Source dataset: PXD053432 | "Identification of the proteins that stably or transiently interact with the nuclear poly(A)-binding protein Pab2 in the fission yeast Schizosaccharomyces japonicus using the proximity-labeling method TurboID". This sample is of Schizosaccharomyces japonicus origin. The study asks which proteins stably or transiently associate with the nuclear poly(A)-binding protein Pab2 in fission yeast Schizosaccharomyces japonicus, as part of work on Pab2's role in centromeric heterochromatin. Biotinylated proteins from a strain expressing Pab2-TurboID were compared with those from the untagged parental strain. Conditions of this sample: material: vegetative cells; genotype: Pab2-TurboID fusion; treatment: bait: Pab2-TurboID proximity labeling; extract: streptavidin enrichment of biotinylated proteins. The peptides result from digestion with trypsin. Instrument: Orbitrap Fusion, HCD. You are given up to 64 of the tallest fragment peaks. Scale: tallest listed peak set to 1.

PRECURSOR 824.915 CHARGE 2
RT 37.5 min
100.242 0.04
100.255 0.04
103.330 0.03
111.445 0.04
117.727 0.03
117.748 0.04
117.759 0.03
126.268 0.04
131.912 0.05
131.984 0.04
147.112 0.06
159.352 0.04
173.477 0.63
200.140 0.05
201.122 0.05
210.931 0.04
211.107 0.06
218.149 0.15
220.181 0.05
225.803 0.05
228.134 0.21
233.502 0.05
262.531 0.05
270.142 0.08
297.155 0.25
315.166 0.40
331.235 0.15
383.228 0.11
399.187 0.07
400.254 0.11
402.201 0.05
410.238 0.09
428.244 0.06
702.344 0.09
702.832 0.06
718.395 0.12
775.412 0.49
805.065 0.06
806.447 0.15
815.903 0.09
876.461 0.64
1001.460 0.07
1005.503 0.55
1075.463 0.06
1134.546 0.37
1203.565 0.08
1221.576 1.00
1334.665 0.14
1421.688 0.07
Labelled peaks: y1 (147.112), y2 (218.149), y3 (331.235), y6 (718.395), y7 (775.412), y8 (876.461), y9 (1005.503), y10 (1134.546), y11 (1221.576), y12 (1334.665), y13 (1421.688), b2 (228.134), b3 (315.166), b4 (428.244), y2-NH3 (201.122), y11-H2O (1203.565), y13-H2O^2 (702.344), y13-NH3^2 (702.832), b2-NH3 (211.107), b3-H2O (297.155), b4-H2O (410.238), a2 (200.140), a4 (400.254), parent-H2O^2 (815.903), int(NSLS) (402.201)
Best match: LNSLSEETGC[Carbamidomethyl]NILAK (confidence 99%)
Share of listed intensity explained: 74%
Bonds covered: 11 of 14
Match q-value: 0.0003
Protein match: Cysteine synthase 1 (cys11, B6JW15)
Position in protein: 28-42